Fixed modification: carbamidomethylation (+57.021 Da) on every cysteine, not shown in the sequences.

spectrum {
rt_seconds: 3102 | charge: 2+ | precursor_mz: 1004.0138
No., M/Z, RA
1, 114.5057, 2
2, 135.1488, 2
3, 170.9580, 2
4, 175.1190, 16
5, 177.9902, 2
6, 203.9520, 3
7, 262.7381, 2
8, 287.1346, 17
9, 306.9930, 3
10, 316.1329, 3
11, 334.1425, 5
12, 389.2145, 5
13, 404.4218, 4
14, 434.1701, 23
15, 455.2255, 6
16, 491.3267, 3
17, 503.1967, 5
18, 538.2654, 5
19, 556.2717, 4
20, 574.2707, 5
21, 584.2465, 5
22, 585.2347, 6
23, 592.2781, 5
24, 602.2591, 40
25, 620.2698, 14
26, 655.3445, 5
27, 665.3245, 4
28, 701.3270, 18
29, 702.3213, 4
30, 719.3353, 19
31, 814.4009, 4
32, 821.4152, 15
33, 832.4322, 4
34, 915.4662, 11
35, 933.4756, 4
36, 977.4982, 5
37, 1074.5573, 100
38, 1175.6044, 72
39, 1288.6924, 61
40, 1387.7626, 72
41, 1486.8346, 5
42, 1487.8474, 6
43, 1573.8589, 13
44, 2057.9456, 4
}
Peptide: TGQM[Oxidation]SVVITPGVGVFEVDR, 99%
Chemical formula: C87H143N23O29S
Monoisotopic mass: 2006.0143 Da
Bond coverage: 12 of 18
Source protein: GATOR1 complex protein DEPDC5 (DEPDC5, O75140)
Organism: Homo sapiens
Precursor neutral mass: 2006.013 Da
Assigned peaks: 175.1190 y1; 287.1346 b3; 316.1329 int(M[Oxidation]SV-H2O); 334.1425 int(M[Oxidation]SV); 389.2145 y3; 434.1701 b4; 503.1967 b5-H2O; 556.2717 b6-CH4SO; 592.2781 a6; 602.2591 b6-H2O; 620.2698 b6; 655.3445 b7-CH4SO; 665.3245 y5; 701.3270 b7-H2O; 719.3353 b7; 821.4152 y7; 915.4662 b9-H2O; 933.4756 b9; 977.4982 y9; 1074.5573 y10; 1175.6044 y11; 1288.6924 y12; 1387.7626 y13; 1486.8346 y14; 1487.8474 y14 isotope; 1573.8589 y15

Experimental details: Organism(s): Homo sapiens. Protein digestion was performed with trypsin. The method of fragmentation was HCD.